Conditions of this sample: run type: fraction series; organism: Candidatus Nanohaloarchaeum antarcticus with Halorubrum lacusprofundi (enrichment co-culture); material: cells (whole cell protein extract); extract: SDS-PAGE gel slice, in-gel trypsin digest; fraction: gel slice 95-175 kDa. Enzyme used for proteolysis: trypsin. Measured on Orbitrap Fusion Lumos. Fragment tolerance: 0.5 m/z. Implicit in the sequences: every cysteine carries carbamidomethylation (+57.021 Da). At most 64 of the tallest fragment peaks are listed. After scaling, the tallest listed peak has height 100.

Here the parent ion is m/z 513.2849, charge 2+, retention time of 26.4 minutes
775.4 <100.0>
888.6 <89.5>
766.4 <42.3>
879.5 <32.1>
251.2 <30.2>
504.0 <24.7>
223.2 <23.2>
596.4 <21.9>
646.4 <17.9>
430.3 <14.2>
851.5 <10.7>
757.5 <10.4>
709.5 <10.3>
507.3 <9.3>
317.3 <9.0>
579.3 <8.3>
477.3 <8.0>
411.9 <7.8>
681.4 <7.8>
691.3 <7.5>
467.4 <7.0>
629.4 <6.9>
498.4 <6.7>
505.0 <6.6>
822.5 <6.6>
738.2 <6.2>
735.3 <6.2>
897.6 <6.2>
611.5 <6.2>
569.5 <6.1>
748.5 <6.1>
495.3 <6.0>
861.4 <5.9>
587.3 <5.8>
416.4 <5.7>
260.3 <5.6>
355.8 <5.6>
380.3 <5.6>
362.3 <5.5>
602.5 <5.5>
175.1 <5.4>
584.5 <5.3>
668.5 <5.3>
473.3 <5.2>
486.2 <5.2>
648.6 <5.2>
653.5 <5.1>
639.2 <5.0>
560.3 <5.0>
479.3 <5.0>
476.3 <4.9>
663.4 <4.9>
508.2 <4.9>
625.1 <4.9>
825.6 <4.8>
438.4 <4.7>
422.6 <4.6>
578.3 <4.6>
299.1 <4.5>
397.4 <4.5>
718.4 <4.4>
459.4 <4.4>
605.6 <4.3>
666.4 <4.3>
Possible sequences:
- HLESELGLK (very strong)
PTMs: none | Elemental formula: C45H76N12O15 | Error: -0.1 ppm | Matched intensity: 67% | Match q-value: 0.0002 | Neutral mass: 1024.555 Da | Stretches of unproven order: none
Ions assigned: {"a2": 223.2, "b2": 251.2, "y2": 260.3, "y3": 317.3, "b3-H2O": 362.3, "b3": 380.3, "y4": 430.3, "b4": 467.4, "b5-H2O": 578.3, "b5-NH3": 579.3, "b5": 596.4, "y6-NH3": 629.4, "y6": 646.4, "a6": 681.4, "b6-H2O": 691.3, "b6": 709.5, "b7-H2O": 748.5, "y7-H2O": 757.5, "b7": 766.4, "y7": 775.4, "a8": 851.5, "b8-H2O": 861.4, "b8": 879.5, "y8": 888.6}